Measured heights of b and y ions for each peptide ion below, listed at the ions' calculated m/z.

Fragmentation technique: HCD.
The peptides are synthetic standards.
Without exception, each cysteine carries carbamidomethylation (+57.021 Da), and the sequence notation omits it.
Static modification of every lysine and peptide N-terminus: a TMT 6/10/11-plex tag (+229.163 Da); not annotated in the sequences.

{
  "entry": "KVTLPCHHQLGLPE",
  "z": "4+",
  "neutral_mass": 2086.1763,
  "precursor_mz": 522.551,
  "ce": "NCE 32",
  "peakList": [[148.060,50,"y1"],[245.113,849,"y2"],[294.218,20,"b1^2"],[343.752,20,"b2^2"],[394.276,30,"b3^2"],[432.262,10,"b7^3"],[450.818,90,"b4^2"],[477.948,220,"b8^3"],[520.634,599,"b9^3"],[558.329,230,"b10^3"],[577.336,999,"b11^3"],[579.359,110,"b6^2"],[615.031,140,"b12^3"],[647.382,40,"b13^3"],[647.889,270,"b7^2"],[716.418,80,"b8^2"],[865.500,10,"b11^2"],[900.628,10,"b4"],[1157.712,20,"b6"]]
}

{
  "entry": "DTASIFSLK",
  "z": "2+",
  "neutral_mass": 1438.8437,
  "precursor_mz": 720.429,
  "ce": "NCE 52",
  "peakList": [[345.197,999,"b1"],[376.276,320,"y1"],[446.245,589,"b2"],[489.360,100,"y2"],[517.282,599,"b3"],[576.392,50,"y3"],[604.314,759,"b4"],[717.398,130,"b5"],[723.460,50,"y4"],[864.466,40,"b6"]]
}

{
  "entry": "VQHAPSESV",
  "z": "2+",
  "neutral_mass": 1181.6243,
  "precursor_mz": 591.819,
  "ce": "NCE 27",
  "peakList": [[205.118,60,"y2"],[329.239,20,"b1"],[333.200,160,"b4^2"],[334.161,20,"y3"],[381.727,70,"b5^2"],[421.193,20,"y4"],[425.243,140,"b6^2"],[457.297,60,"b2"],[489.764,649,"b7^2"],[518.246,719,"y5"],[533.280,470,"b8^2"],[589.283,160,"y6"],[594.356,310,"b3"],[665.393,999,"b4"],[849.478,20,"b6"],[978.521,40,"b7"]]
}

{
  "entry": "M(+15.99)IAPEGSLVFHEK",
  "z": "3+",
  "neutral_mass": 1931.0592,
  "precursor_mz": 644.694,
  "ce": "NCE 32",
  "peakList": [[321.692,699,"y3^2"],[376.276,799,"y1"],[377.206,70,"b1"],[395.226,549,"y4^2"],[444.761,180,"y5^2"],[490.290,60,"b2"],[501.303,40,"y6^2"],[505.318,849,"y2"],[561.327,410,"b3"],[573.329,220,"y8^2"],[642.377,999,"y3"],[686.377,180,"y10^2"],[714.381,100,"b11^2"],[721.896,60,"y11^2"],[778.438,120,"y12^2"],[787.422,170,"b5"],[789.446,859,"y4"],[844.444,130,"b6"],[888.514,669,"y5"],[931.476,350,"b7"],[1044.560,330,"b8"],[1143.628,200,"b9"],[1290.697,140,"b10"]]
}

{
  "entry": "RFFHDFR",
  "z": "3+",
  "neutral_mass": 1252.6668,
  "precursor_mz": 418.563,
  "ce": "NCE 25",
  "peakList": [[175.119,50,"y1"],[193.639,20,"b1^2"],[287.640,20,"y4^2"],[322.187,599,"y2"],[340.708,10,"b3^2"],[437.214,40,"y3"],[466.751,999,"b5^2"],[540.285,40,"b6^2"],[574.273,20,"y4"]]
}

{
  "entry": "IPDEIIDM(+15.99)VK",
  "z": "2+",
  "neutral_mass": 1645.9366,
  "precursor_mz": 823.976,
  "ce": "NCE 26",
  "peakList": [[343.254,999,"b1"],[376.276,140,"y1"],[440.307,10,"b2"],[475.344,40,"y2"],[555.334,230,"b3"],[622.380,210,"y3"],[652.852,140,"y9^2"],[684.377,60,"b4"],[737.406,60,"y4"],[797.461,40,"b5"],[850.491,40,"y5"],[910.545,50,"b6"],[963.575,40,"y6"],[1025.572,200,"b7"],[1092.617,140,"y7"],[1172.607,20,"b8"],[1271.675,20,"b9"],[1304.697,549,"y9"]]
}

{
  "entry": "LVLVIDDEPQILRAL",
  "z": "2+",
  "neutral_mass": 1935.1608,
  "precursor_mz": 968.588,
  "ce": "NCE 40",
  "peakList": [[343.254,999,"b1"],[359.240,80,"y3"],[442.323,849,"b2"],[555.407,629,"b3"],[585.408,70,"y5"],[654.475,470,"b4"],[767.559,190,"b5"],[810.520,679,"y7"],[882.586,70,"b6"],[939.562,539,"y8"],[997.613,100,"b7"],[1054.589,490,"y9"],[1126.656,70,"b8"],[1169.616,260,"y10"],[1282.700,80,"y11"],[1381.769,70,"y12"],[1494.853,50,"y13"]]
}

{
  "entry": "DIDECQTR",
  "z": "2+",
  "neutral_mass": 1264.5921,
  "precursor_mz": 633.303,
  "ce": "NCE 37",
  "peakList": [[175.119,490,"y1"],[276.167,70,"y2"],[345.197,440,"b1"],[458.281,160,"b2"],[564.256,350,"y4"],[573.308,999,"b3"],[693.298,849,"y5"],[702.351,529,"b4"],[808.325,200,"y6"],[862.381,270,"b5"],[921.409,519,"y7"],[990.440,240,"b6"]]
}

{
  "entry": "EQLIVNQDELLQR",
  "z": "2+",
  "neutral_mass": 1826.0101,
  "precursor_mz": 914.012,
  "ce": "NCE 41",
  "peakList": [[175.119,659,"y1"],[303.178,120,"y2"],[359.213,50,"b1"],[416.262,110,"y3"],[487.271,999,"b2"],[529.346,270,"y4"],[600.355,949,"b3"],[658.388,659,"y5"],[713.440,779,"b4"],[773.415,50,"y6"],[812.508,330,"b5"],[901.474,50,"y7"],[926.551,60,"b6"],[1015.517,80,"y8"],[1114.585,70,"y9"],[1169.636,70,"b8"],[1227.669,60,"y10"],[1298.679,70,"b9"],[1340.753,50,"y11"]]
}

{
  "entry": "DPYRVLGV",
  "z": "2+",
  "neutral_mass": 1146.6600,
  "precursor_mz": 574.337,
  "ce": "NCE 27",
  "peakList": [[175.108,50,"y2"],[288.192,30,"y3"],[345.197,999,"b1"],[381.211,140,"b4^2"],[430.745,40,"b5^2"],[442.250,10,"b2"],[487.287,110,"b6^2"],[515.798,70,"b7^2"],[605.313,30,"b3"],[803.477,729,"y7"]]
}

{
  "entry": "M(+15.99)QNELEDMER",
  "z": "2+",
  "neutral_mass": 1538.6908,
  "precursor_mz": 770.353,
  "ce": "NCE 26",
  "peakList": [[175.119,490,"y1"],[304.162,50,"y2"],[377.206,130,"b1"],[435.202,999,"y3"],[550.229,250,"y4"],[619.307,40,"b3"],[748.350,150,"b4"],[792.356,180,"y6"],[861.434,90,"b5"],[921.398,40,"y7"],[990.476,190,"b6"],[1035.441,90,"y8"],[1105.503,549,"b7"],[1163.500,170,"y9"],[1236.544,40,"b8"],[1365.586,220,"b9"]]
}

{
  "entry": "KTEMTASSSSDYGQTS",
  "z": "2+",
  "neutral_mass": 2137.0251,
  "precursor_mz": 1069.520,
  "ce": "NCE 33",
  "peakList": [[106.050,10,"y1"],[207.098,40,"y2"],[335.156,20,"y3"],[555.241,20,"y5"],[587.428,70,"b1"],[647.857,80,"b8^2"],[688.476,20,"b2"],[691.374,70,"b9^2"],[734.890,60,"b10^2"],[792.403,999,"b11^2"],[817.518,60,"b3"],[873.935,240,"b12^2"],[902.445,230,"b13^2"],[948.559,50,"b4"],[966.475,310,"b14^2"],[1016.999,70,"b15^2"],[1049.607,60,"b5"],[1120.644,80,"b6"],[1207.676,60,"b7"],[1294.708,40,"b8"],[1381.740,20,"b9"],[1468.772,20,"b10"],[1583.799,70,"b11"],[1803.884,10,"b13"]]
}

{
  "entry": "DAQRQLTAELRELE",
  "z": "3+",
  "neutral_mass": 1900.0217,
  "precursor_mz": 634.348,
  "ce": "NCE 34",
  "peakList": [[148.060,170,"y1"],[261.145,90,"y2"],[345.197,290,"b1"],[350.701,470,"b4^2"],[414.730,120,"b5^2"],[416.234,180,"b2"],[471.272,90,"b6^2"],[521.796,100,"b7^2"],[544.293,180,"b3"],[546.288,50,"y4"],[557.314,180,"b8^2"],[621.836,999,"b9^2"],[659.372,490,"y5"],[678.378,200,"b10^2"],[679.375,70,"y11^2"],[700.394,40,"b4"],[743.405,40,"y12^2"],[778.923,440,"y13^2"],[788.415,120,"y6"],[859.452,190,"y7"],[960.500,270,"y8"],[1073.584,130,"y9"],[1201.642,110,"y10"]]
}

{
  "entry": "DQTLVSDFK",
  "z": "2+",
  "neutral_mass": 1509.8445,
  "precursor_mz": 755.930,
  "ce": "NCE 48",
  "peakList": [[345.197,999,"b1"],[376.276,290,"y1"],[473.256,480,"b2"],[523.344,320,"y2"],[574.303,490,"b3"],[638.371,30,"y3"],[687.387,210,"b4"],[725.403,80,"y4"],[786.456,50,"b5"],[824.472,30,"y5"],[873.488,10,"b6"],[937.556,10,"y6"],[988.515,40,"b7"]]
}